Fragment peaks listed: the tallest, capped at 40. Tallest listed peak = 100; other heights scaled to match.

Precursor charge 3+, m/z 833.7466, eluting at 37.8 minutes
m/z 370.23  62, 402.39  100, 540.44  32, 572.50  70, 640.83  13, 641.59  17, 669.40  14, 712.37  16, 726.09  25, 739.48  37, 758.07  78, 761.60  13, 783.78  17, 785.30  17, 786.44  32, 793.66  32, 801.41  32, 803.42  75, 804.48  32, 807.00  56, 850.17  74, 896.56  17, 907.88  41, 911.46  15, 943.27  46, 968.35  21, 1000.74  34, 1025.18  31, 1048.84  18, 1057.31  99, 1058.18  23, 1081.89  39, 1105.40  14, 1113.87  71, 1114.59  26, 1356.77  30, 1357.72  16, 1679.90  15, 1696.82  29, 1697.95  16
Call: C(+57.02)LLNNADLAPHHPKDPVEM(+15.99)RR (confident)
Formula: C105H171N35O32S2 | Explained intensity: 65% | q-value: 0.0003 | Precursor neutral mass: 2498.218 Da
Labelled peaks: 402.39 [y6++] | 572.50 [y9++] | 640.83 [y10++] | 669.40 [b6-NH3+] | 758.07 [y12++] | 785.30 [y6-H2O+ or y13-NH3++] | 793.66 [y13++] | 801.41 [b7+] | 803.42 [y6+] | 804.48 [y6+ 13C] | 850.17 [y14++] | 896.56 [b8-H2O+] | 907.88 [y15++] | 943.27 [y16++] | 968.35 [b9-NH3+] | 1057.31 [y18++] | 1113.87 [y19++] | 1356.77 [b12+] | 1357.72 [b12+ 13C] | 1679.90 [b15-NH3+] | 1696.82 [b15+] | 1697.95 [b15+ 13C]

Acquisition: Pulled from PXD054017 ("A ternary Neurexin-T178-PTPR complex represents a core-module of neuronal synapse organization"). The study's record names Mus musculus and Rattus norvegicus. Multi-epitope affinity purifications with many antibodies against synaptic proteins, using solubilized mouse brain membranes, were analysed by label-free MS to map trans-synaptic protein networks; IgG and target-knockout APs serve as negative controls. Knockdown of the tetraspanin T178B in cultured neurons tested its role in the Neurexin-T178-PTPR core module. Sample conditions: material: brain membrane fraction; treatment: affinity purification with anti-PTPRS; method: Orbitrap Elite, CID top10. Digestion was done with trypsin. The spectra were recorded with CID fragmentation. Fragment masses are of low resolution, good to about 0.5 m/z.